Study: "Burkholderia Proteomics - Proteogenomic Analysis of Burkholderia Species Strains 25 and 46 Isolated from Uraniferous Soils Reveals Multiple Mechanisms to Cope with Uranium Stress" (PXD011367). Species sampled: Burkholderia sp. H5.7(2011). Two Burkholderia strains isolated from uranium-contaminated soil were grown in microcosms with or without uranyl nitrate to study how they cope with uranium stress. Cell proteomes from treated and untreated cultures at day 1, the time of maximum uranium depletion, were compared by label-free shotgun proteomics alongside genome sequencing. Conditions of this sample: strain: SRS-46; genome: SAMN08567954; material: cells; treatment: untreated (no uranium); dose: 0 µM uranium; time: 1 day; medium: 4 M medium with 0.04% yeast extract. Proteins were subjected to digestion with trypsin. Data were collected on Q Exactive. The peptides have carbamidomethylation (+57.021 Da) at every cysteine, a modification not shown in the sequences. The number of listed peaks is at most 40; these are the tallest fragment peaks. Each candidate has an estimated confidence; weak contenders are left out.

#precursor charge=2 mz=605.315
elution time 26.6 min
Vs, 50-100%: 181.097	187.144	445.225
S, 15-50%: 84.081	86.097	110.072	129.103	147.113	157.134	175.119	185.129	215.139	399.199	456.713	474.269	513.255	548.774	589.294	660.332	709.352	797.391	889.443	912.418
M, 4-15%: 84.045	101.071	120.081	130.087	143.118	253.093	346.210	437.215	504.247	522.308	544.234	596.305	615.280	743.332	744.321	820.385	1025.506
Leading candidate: LALDHADAVER
ID confidence: 0.99
Chemical formula: C51H84N16O18
Share of listed intensity explained: 47%
Backbone bonds with an ion: 8 of 10
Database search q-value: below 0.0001
Neutral mass: 1208.615 Da
Residues whose order the peaks leave open: A8-E10
Peak assignments: 84.05 -> immonium E-18 | 86.10 -> immonium L/I | 110.07 -> immonium H | 157.13 -> a2 | 175.12 -> y1 | 185.13 -> b2 | 253.09 -> int. DH | 399.20 -> y7^2 | 437.22 -> int. ALDH | 456.71 -> y8^2 | 474.27 -> y4 | 504.25 -> y9-18^2 | 513.26 -> y9^2 | 548.77 -> y10^2 | 589.29 -> y5 | 596.31 -> p-18^2 | 660.33 -> y6 | 797.39 -> y7 | 912.42 -> y8 | 1025.51 -> y9